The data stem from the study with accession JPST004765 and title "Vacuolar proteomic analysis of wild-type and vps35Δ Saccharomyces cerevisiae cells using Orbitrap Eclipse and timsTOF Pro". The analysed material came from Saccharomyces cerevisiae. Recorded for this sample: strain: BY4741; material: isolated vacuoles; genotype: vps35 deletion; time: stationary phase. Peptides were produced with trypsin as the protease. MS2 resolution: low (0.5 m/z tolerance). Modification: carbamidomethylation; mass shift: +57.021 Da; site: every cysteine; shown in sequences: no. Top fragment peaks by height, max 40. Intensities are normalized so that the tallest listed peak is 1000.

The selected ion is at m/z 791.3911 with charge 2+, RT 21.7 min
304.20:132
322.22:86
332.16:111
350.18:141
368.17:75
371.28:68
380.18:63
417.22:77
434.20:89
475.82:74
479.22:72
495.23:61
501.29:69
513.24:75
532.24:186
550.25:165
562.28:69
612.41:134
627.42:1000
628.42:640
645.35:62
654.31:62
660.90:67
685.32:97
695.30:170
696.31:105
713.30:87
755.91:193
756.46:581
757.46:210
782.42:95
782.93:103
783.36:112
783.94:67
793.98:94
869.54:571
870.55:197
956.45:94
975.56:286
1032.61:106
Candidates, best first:
#1 ATN(deam)DFYLEPLIER, fairly confident
Modified residues: deamidation on N3 | Formula: C72H108N16O24 | Monoisotopic mass: 1580.7722 Da | Source protein: Iron transport multicopper oxidase FET5 (FET5, P43561) | Protein positions: 322-334
Peak labels:
627.42: y5
756.46: y6
869.54: y7
757.46: y6 iso1
870.55: y7 iso1
755.91: y12^2
532.24: b5-18
695.30: b6-18
550.25: b5
304.20: y2
1032.61: y8
685.32: a6
782.42: prec-18^2
713.30: b6
417.22: y3
513.24: y4-17